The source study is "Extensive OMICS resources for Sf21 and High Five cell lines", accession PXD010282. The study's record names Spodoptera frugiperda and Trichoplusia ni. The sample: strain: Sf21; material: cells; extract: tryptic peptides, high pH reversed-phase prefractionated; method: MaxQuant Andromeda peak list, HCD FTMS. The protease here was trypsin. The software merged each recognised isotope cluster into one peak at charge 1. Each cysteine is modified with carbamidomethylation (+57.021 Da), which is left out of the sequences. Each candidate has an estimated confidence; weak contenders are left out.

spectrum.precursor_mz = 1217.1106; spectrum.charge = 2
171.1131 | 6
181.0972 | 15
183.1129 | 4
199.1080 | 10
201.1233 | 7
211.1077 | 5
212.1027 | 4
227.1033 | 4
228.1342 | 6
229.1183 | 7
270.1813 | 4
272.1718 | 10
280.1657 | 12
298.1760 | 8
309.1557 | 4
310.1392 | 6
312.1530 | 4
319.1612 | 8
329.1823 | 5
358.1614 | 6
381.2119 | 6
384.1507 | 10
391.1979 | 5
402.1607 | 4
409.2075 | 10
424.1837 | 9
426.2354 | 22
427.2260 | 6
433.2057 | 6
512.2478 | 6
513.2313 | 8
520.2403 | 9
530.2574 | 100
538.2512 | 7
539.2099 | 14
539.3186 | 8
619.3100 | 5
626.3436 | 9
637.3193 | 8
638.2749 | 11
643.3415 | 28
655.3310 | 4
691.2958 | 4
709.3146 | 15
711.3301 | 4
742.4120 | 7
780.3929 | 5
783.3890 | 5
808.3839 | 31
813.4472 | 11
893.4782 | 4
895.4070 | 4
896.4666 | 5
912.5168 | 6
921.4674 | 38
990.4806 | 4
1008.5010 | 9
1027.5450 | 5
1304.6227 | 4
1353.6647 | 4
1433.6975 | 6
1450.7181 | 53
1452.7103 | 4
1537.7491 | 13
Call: EVEPTVQLSPPNDDVAVIPNGDK, near certain, 99%
Chemical formula: C105H169N27O39
Theoretical neutral mass: 2432.2071 Da
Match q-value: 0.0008
Taxon: Spodoptera frugiperda
Measured neutral mass: 2432.207 Da
Residues whose order the peaks leave open: E1-V2, P4-V6, P11-D13, G21-K23
Peak annotations:
m/z 319.1612: y3
m/z 433.2057: y4
m/z 530.2574: y5
m/z 643.3415: y6
m/z 742.4120: y7
m/z 813.4472: y8
m/z 912.5168: y9
m/z 1027.5450: y10
m/z 1353.6647: y13
m/z 1450.7181: y14
m/z 1537.7491: y15
m/z 229.1183: b2
m/z 358.1614: b3
m/z 655.3310: b6
m/z 783.3890: b7
m/z 896.4666: b8
m/z 512.2478: y5-H2O
m/z 513.2313: y5-NH3
m/z 1433.6975: y14-NH3
m/z 211.1077: b2-H2O
m/z 538.2512: b5-H2O
m/z 637.3193: b6-H2O
m/z 201.1233: a2
m/z 171.1131: VA internal
m/z 181.0972: PT-H2O internal
m/z 199.1080: PT internal
m/z 212.1027: PN internal
m/z 227.1033: EP internal
m/z 228.1342: VQ internal
m/z 270.1813: VAV internal
m/z 280.1657: PTV-H2O internal
m/z 298.1760: PTV internal
m/z 309.1557: PPN internal
m/z 329.1823: TVQ internal
m/z 384.1507: PNGD internal
m/z 424.1837: PPND internal
m/z 426.2354: PTVQ internal
m/z 539.2099: PPNDD internal
m/z 539.3186: PTVQL internal
m/z 638.2749: PPNDDV internal